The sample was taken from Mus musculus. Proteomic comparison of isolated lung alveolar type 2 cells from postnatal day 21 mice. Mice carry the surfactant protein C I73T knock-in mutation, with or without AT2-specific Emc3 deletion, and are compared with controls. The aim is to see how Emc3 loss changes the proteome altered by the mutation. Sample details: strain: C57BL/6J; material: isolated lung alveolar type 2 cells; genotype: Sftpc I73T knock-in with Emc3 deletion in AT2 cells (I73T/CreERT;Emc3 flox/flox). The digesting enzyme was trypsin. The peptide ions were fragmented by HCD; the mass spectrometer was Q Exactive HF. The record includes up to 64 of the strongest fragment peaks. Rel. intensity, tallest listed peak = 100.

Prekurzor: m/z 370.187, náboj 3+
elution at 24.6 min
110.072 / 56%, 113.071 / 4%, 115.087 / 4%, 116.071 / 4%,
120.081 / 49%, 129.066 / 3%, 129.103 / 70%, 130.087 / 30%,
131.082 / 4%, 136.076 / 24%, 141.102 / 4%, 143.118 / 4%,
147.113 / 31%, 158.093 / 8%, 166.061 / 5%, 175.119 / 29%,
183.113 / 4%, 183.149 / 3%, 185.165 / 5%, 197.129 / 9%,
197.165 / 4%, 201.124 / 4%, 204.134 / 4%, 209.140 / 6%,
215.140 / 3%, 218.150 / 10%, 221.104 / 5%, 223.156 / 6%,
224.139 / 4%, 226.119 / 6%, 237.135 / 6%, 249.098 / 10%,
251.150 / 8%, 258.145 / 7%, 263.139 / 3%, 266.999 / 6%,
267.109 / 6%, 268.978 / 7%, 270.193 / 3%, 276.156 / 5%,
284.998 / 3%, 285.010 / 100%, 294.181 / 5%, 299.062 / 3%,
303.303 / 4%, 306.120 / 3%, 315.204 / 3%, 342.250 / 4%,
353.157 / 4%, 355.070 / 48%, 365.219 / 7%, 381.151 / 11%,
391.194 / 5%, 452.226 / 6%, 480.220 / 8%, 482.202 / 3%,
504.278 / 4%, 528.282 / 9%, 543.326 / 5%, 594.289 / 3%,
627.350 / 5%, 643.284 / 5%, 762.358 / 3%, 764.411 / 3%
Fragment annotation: Imm-H at 110.072; Imm-F at 120.081; y1-H2O at 129.103; y1-NH3 at 130.087; a2 at 131.082; Imm-Y at 136.076; y1 at 147.113; y3++ at 183.113; y2-NH3 at 201.124; y2 at 218.150; y3 at 365.219; internal GGEH at 381.151; b5 at 482.202; y4 at 528.282; y5 at 627.350; y6 at 764.411
Possible sequences:
1. TGGEHVYFAK, 99%
Elemental formula: C51H73N13O15
Matched intensity: 45%
Bonds covered: 6 of 9
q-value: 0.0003
Species: Mus musculus
Measured neutral mass: 1107.539 Da
Stretches of unproven order: T1-E4